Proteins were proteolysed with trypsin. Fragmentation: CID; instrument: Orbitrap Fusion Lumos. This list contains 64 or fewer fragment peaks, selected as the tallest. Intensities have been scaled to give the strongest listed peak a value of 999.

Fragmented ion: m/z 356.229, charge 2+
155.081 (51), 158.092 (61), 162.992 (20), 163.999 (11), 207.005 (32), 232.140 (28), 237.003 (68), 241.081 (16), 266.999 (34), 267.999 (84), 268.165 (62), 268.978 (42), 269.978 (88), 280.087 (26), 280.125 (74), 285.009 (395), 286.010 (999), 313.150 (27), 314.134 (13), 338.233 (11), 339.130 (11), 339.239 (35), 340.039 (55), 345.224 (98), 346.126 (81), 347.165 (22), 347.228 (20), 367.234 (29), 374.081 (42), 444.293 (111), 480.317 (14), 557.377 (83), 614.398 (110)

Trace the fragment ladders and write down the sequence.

The precursor sits at m/z 356.229 with charge 2+, so the neutral mass is 710.443 Da.

y ions: C-terminus first, starting mass water plus a proton (19.018):
y2 232.140: +213.122 = a gap, perhaps G + R, or N + V
y3 345.224: +113.084 = L/I
y4 444.293: +99.069 = V
y5 557.377: +113.084 = L/I
y6 614.398: +57.021 = G
From: last y ion; to: whole peptide (MH+); difference: 97.05 = P

For the b series, read from the N-terminus and start from a proton (1.007):
b2 155.081: +154.074 = a gap, perhaps G + P
b3 268.165: +113.084 = L/I
b4 367.234: +99.069 = V
b5 480.317: +113.083 = L/I
Last b ion to MH+ minus water: 213.12 = a gap, perhaps G + R, or N + V

Result: PGLVL[213.122 Da], incomplete where a mass is shown. L = Leu or Ile.

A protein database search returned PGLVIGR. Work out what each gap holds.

Gap 213.122 -> GR (213.123)
Total: 710.444 Da calculated, 710.443 Da from the precursor.

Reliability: very strong
Fragment annotation: b2+ (155.081); y1-NH3+ (158.092); y2+ (232.140); b3+ (268.165); a4+ (339.239); y3+ (345.224); b4+ (367.234); y4+ (444.293); b5+ (480.317); y5+ (557.377); y6+ (614.398)